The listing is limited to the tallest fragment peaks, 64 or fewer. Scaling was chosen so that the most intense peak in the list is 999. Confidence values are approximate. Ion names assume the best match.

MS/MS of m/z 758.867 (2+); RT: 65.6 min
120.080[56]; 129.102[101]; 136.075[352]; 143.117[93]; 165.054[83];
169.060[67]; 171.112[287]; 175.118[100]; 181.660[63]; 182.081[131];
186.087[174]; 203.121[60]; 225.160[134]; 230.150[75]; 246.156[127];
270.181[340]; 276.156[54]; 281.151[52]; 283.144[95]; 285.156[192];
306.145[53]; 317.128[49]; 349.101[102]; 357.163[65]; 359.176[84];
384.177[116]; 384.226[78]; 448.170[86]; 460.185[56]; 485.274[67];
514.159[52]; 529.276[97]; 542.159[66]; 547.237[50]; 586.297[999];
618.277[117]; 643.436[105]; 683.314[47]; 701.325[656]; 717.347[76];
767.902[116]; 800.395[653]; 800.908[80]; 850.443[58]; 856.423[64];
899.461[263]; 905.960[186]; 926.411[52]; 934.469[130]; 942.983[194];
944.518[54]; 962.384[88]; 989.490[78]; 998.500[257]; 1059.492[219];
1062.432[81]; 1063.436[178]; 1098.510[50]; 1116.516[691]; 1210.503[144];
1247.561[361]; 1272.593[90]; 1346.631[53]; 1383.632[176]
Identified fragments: 175.118 -> y1 +R, 246.156 -> y2 +A, 529.276 -> y5 +PGE, 586.297 -> y6 +G, 701.325 -> y7 +N[Deamidated], 800.395 -> y8 +V, 899.461 -> y9 +V, 1059.492 -> y10 +C[Carbamidomethyl], 1116.516 -> y11 +G, 1247.561 -> y12 +M, 1346.631 -> y13 +V, 171.112 -> b2 +VA, 270.181 -> b3 +V, 618.277 -> b6 +MGC[Carbamidomethyl], 717.347 -> b7 +V, 683.314 -> y7-H2O, 1098.510 -> y11-H2O, 143.117 -> a2, 317.128 -> GC[Carbamidomethyl]V internal, 349.101 -> MGC[Carbamidomethyl] internal, 359.176 -> C[Carbamidomethyl]VV internal, 448.170 -> VMGC[Carbamidomethyl] internal
Candidate: VAVMGC[Carbamidomethyl]VVN[Deamidated]GPGEAR 99%
PTMs: carbamidomethylation on C6 and deamidation on N9 | Molecular formula: C62H105N19O21S2 | Intensity explained: 56% | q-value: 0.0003 | Source protein: 4-hydroxy-3-methylbut-2-en-1-yl diphosphate synthase (flavodoxin) (ispG, P9WKG3) | Location: 310-324 | Taxon: Mycobacterium tuberculosis | Observed mass: 1515.719 Da | Stretches of unproven order: V1-A2, P11-E13

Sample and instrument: The sample under study is from Mycobacterium tuberculosis H37Rv. The proteins underwent trypsin digestion. Measurements were performed with Orbitrap Eclipse as the instrument.